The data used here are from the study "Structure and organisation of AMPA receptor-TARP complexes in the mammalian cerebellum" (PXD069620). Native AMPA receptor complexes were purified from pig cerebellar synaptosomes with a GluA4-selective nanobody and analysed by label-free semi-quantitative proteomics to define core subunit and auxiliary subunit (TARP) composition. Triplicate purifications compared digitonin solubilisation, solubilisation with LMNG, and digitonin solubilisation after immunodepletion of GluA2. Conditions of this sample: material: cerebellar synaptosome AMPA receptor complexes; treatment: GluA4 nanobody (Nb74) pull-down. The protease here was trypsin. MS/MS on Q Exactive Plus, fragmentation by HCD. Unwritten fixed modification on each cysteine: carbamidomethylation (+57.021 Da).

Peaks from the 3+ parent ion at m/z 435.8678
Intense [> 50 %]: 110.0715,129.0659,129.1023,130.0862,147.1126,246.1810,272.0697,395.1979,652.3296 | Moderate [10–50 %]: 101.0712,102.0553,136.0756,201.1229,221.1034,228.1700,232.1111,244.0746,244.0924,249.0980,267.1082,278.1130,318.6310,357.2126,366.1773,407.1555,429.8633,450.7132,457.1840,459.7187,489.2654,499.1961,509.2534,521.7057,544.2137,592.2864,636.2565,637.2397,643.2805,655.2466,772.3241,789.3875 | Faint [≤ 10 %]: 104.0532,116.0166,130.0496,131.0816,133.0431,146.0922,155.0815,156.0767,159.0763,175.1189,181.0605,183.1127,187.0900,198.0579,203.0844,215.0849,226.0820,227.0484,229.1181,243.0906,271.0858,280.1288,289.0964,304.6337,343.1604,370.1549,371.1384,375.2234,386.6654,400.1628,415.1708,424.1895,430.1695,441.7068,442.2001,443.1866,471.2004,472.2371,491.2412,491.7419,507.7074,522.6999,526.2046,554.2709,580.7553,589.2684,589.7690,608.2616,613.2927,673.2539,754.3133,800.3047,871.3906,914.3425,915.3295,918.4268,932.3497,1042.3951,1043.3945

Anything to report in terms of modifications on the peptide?
No modifications to list.

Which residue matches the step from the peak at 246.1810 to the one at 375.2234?
The spacing comes out at 129.0424. That corresponds to glutamate (E), residue mass 129.0426.

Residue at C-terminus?
It is lysine (K).

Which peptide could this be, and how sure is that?
QCVEHYNEVK
Probability correct: 0.99

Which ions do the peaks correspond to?
147.1126 -> y(1), 246.1810 -> y(2), 375.2234 -> y(3), 489.2654 -> y(4), 652.3296 -> y(5), 789.3875 -> y(6), 395.1979 -> y(6)++, 918.4268 -> y(7), 459.7187 -> y(7)++, 509.2534 -> y(8)++, 589.2684 -> y(9)++, 289.0964 -> b(2), 129.1023 -> y(1)-H2O, 130.0862 -> y(1)-NH3, 228.1700 -> y(2)-H2O, 357.2126 -> y(3)-H2O, 472.2371 -> y(4)-NH3, 450.7132 -> y(7)-H2O++, 580.7553 -> y(9)-NH3++, 271.0858 -> b(2)-H2O, 272.0697 -> b(2)-NH3, 370.1549 -> b(3)-H2O, 371.1384 -> b(3)-NH3, 499.1961 -> b(4)-H2O, 636.2565 -> b(5)-H2O, 637.2397 -> b(5)-NH3, 318.6310 -> b(5)-H2O++, 800.3047 -> b(6)-NH3, 400.1628 -> b(6)-H2O++, 914.3425 -> b(7)-NH3, 457.1840 -> b(7)-H2O++, 1042.3951 -> b(8)-H2O, 1043.3945 -> b(8)-NH3, 521.7057 -> b(8)-H2O++, 101.0712 -> a(1), 429.8633 -> prec-H2O+++, 201.1229 -> int(VE-CO), 226.0820 -> int(NE-H2O), 229.1181 -> int(VE), 244.0924 -> int(NE), 249.0980 -> int(EH-H2O), 267.1082 -> int(EH), 278.1130 -> int(YN), 343.1604 -> int(NEV), 366.1773 -> int(VEH), 407.1555 -> int(YNE), 415.1708 -> int(HYN), 430.1695 -> int(EHY), 526.2046 -> int(CVEH), 544.2137 -> int(EHYN), 102.0553 -> imm(E), 110.0715 -> imm(H), 133.0431 -> imm(C(cam)), 136.0756 -> imm(Y), 589.7690 -> y(9)++ isotope

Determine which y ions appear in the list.
y1, y2, y3, y4, y5, y6, y7, y8 and y9.

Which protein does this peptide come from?
NADH dehydrogenase [ubiquinone] 1 alpha subcomplex subunit 10, mitochondrial (NDUFA10, A0A8D2BUJ8), residues 184 to 193 (not unique: other genes encoding it, 9).